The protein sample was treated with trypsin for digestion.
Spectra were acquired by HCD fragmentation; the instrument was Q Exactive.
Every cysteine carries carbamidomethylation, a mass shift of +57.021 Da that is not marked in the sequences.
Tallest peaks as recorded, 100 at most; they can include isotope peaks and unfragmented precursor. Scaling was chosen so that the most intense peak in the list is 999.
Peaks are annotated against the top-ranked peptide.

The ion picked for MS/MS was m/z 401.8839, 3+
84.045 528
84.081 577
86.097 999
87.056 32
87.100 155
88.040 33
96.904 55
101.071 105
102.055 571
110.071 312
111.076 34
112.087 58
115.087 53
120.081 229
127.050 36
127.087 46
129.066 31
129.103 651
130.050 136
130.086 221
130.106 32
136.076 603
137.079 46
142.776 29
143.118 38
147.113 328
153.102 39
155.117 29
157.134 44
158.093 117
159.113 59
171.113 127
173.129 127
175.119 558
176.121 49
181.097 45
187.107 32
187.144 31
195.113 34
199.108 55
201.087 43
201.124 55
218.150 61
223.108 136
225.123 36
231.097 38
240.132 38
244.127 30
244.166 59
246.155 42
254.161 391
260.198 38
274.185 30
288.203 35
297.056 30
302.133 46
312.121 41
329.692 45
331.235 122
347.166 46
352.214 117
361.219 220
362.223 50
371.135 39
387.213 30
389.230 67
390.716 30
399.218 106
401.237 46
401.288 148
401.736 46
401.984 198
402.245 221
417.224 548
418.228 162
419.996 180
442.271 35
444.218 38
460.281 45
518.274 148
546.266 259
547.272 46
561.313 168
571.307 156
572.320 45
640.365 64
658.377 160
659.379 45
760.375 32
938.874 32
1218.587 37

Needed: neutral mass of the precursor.
Subtract 1.00728 from the m/z and multiply the result by 3: 1202.630 Da.

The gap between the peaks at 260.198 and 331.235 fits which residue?
Between the peaks lies a gap of 71.037, matching alanine (A), for which the residue mass is 71.037.

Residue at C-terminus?
Lysine (K).

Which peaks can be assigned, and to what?
E-H2O immonium 84.045
K-NH3 immonium 84.081
L/I immonium 86.097
L/I immonium isotope 87.100
E immonium 102.055
R-NH3 immonium 112.087
y1-H2O 129.103
y1-NH3 130.086
y1-H2O isotope 130.106
Y immonium 136.076
Y immonium isotope 137.079
y1 147.113
b2 254.161
y2 260.198
internal-TEA 302.133
y6++ 329.692
y3 331.235
a3 389.230
b3-H2O 399.218
b3 417.224
b3 isotope 418.228
y4-H2O 442.271
y4 460.281
a4 518.274
b4 546.266
b4 isotope 547.272
y6-H2O 640.365
y6 658.377
y6 isotope 659.379

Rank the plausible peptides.
RPYEPTEALK
P(correct): 99%